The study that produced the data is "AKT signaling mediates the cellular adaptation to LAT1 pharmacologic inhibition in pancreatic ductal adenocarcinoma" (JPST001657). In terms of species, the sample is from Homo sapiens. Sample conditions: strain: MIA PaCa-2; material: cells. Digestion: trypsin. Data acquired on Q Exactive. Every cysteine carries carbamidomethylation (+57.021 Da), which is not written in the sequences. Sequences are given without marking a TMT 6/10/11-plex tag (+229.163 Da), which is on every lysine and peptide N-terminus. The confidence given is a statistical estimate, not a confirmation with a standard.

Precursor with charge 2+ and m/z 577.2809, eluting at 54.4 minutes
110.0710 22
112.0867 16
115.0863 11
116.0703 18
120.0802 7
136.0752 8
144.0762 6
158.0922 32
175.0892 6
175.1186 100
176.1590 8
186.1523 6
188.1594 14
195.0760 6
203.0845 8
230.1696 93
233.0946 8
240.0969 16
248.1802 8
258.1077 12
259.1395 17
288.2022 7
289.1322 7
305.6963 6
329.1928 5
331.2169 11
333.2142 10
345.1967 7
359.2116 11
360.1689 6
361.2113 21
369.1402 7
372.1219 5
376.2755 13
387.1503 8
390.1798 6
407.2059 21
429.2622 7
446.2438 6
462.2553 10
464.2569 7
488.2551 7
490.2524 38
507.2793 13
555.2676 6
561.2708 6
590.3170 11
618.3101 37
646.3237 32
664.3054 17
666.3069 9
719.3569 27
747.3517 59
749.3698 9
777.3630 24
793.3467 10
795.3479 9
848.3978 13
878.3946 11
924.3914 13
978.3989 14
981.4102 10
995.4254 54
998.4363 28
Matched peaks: Imm-R-NH3 (112.09) | y1-NH3 (158.09) | y1 (175.12) | whole tag (230.17) | y2-NH3 (259.14) | a1 (333.21) | b1 (361.21) | int EQE-H2O (369.14) | int EQE (387.15) | y3-NH3 (390.18) | y3 (407.21) | a2 (462.26) | b2 (490.25) | a3 (590.32) | b3 (618.31) | y5 (664.31) | a4 (719.36) | b4 (747.35) | y6 (793.35) | b5 (878.39)
Potential peptides:
#1 MEQEMTR (prob. 98%)
Formula: C43[13C]4H81N12[15N]O16S2 | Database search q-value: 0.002 | Taxon: Homo sapiens | Observed mass: 1152.547 Da